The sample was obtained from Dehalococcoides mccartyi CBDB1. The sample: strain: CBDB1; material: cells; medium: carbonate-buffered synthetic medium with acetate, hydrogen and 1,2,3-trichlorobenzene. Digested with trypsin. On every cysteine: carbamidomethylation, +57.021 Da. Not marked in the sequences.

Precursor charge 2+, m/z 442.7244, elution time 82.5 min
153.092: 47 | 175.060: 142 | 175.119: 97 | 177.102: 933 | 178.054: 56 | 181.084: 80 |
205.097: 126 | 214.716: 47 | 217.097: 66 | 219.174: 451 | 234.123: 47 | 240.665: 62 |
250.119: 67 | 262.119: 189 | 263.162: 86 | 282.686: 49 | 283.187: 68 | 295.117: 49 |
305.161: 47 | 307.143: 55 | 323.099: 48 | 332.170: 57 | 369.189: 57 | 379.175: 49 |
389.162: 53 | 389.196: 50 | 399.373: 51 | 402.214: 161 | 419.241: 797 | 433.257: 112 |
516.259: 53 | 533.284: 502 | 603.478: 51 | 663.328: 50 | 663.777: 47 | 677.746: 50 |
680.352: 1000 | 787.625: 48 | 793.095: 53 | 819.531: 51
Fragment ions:
- y1 +R, 175.119
- y3 +PF, 419.241
- y4 +N, 533.284
- y5 +F, 680.352
- b2 +GF, 205.097
- y2-NH3, 305.161
- y3-NH3, 402.214
- y4-NH3, 516.259
- y5-NH3, 663.328
- y5-NH3^2, 332.170
- a2, 177.102
- internal FN-CO, 234.123
- internal FN, 262.119
Possible peptides:
1. GFFNPFR	almost certain, 98%
Mods: none
Monoisotopic mass: 883.4341 Da
Explained intensity: 67%
Cleavages seen: 4 of 6
Species: Dehalococcoides mccartyi
Observed mass: 883.434 Da
Order not fixed by the main ion series: G1-F2, P5-F6